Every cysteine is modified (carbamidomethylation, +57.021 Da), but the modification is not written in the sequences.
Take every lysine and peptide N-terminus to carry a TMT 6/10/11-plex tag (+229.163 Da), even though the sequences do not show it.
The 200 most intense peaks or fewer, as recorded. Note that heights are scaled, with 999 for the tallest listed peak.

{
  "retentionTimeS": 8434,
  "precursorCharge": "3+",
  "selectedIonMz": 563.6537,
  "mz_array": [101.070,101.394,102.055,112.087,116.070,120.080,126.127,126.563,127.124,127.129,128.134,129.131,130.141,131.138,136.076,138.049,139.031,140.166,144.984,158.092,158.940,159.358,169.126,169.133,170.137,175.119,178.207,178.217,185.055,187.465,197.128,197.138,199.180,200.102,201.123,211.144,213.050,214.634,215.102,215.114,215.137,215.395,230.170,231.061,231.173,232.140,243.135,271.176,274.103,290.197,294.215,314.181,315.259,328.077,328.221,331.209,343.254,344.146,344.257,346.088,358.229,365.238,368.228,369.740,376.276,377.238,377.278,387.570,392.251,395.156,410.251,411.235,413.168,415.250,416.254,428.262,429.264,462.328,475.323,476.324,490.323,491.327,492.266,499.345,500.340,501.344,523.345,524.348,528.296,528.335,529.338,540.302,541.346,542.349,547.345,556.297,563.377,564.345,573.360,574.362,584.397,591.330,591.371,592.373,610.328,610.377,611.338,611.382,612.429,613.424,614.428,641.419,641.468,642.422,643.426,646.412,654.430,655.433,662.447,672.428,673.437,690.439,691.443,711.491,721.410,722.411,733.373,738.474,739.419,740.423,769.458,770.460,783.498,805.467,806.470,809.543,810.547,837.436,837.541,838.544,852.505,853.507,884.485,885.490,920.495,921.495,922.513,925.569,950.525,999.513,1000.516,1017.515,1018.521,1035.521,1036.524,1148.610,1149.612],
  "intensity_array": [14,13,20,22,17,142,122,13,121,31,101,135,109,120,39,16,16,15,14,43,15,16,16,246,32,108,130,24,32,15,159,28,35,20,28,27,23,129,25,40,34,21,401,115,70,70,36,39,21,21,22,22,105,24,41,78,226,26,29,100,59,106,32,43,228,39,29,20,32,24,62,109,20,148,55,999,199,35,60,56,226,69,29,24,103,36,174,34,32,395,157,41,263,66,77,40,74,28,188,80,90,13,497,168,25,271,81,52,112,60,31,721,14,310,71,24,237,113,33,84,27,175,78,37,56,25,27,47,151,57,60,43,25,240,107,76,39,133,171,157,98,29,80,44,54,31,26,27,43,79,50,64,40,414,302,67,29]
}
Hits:
1. IFTVDN[Deamidated]DLLPVGR | 99%
Chemical formula: C74[13C]4H126N17[15N]O23 | Calculated mass: 1687.9348 Da | Explained intensity: 58% | Bond coverage: 12 of 12 | Species: Felis catus
Peak assignments:
imm(R-NH3) 112.09
imm(F) 120.08
tag reporter 126.13
tag reporter 127.12
tag reporter 127.13
tag reporter 128.13
tag reporter 129.13
tag reporter 130.14
tag reporter 131.14
y1-NH3 158.09
int. PV-CO 169.13
int. PV-CO M+1 170.14
y1 175.12
int. PV 197.13
int. TV 201.12
int. LP 211.14
y4²⁺ 214.63
int. VD 215.10
y2-NH3 215.11
y4²⁺ M+1 215.14
intact tag 230.17
int. DN[Deamidated] 231.06
intact tag M+1 231.17
y2 232.14
y5²⁺ 271.18
y3-NH3 314.18
a1 315.26
y3 331.21
b1 343.25
int. N[Deamidated]DL 344.15
b1 M+1 344.26
int. DN[Deamidated]D 346.09
y4-H2O 410.25
y4-NH3 411.24
y4 428.26
y4 M+1 429.26
a2 462.33
b2 490.32
b2 M+1 491.33
y5 541.35
y5 M+1 542.35
b3-H2O 573.36
b3-H2O M+1 574.36
b3 591.37
b3 M+1 592.37
y6 654.43
y6 M+1 655.43
a4 662.45
b4-H2O 672.43
b4-H2O M+1 673.44
b4 690.44
b4 M+1 691.44
y7 769.46
y7 M+1 770.46
b5 805.47
b5 M+1 806.47
y8 884.49
y8 M+1 885.49
b6 920.50
b6 M+1 921.50
y9 999.51
y9 M+1 1000.52
b7-H2O 1017.52
b7-H2O M+1 1018.52
b7 1035.52
b7 M+1 1036.52
b8 1148.61
b8 M+1 1149.61

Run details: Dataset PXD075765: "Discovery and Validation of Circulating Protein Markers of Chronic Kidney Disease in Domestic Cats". Species: Felis catus. The study sought serum protein biomarkers for early detection of chronic kidney disease in domestic cats. Serum from cats with chronic kidney disease and healthy control cats was profiled by shotgun proteomics in two independent cohorts. Automated serum protein digestion on a liquid handler; nano RP-LC (C18, 50 cm, 180 min) on Orbitrap Fusion Lumos, positive DDA with HCD; cohort 2 used Vanquish Neo and FAIMS Pro (CV -45/-60/-75 V). The proteins had been digested by trypsin. The measurements were made on Orbitrap Fusion Lumos.